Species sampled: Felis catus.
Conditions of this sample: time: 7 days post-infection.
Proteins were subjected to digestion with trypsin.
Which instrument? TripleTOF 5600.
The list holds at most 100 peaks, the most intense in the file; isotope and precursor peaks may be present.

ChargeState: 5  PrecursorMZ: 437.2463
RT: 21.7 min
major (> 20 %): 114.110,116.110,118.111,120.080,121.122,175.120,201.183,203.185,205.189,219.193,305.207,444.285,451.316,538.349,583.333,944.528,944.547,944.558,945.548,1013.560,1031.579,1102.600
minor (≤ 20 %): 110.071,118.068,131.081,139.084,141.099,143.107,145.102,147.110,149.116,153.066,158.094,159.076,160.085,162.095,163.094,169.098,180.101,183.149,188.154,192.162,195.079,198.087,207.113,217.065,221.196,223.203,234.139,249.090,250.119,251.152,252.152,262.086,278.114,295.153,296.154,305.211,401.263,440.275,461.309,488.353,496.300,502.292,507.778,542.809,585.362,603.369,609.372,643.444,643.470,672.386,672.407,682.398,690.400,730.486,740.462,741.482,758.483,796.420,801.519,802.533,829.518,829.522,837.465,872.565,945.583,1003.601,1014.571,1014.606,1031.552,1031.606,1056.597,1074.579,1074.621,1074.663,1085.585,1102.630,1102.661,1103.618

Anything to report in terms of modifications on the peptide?
Yes, it is modified: an iTRAQ 8-plex tag on the N-terminus, oxidation on M10 and an iTRAQ 8-plex tag on K15.

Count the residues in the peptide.
15 residues in total.

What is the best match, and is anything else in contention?
1) (itraq8)-RPISADSAIM(ox)NPASK(itraq8)	0.99

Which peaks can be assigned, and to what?
114.110 is reporter ion, 116.110 is reporter ion, 118.111 is reporter ion, 121.122 is reporter ion, 305.211 is whole tag, 451.316 is y1, 461.309 is b1, 507.778 is b7-NH3^2, 538.349 is y2, 542.809 is b8-H2O^2, 730.486 is a4, 758.483 is b4, 801.519 is a5, 829.518 is b5, 944.547 is b6, 945.548 is b6 isotope, 1013.560 is b7-H2O, 1014.571 is b7-H2O isotope, 1031.579 is b7, 1085.585 is b8-NH3

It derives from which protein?
Clathrin heavy chain (CLTC, A0ABI7Z5T9), residues 64 to 78.

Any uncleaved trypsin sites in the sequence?
No missed sites.

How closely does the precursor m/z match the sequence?
-3.9 ppm, based on a calculated m/z of 437.2480.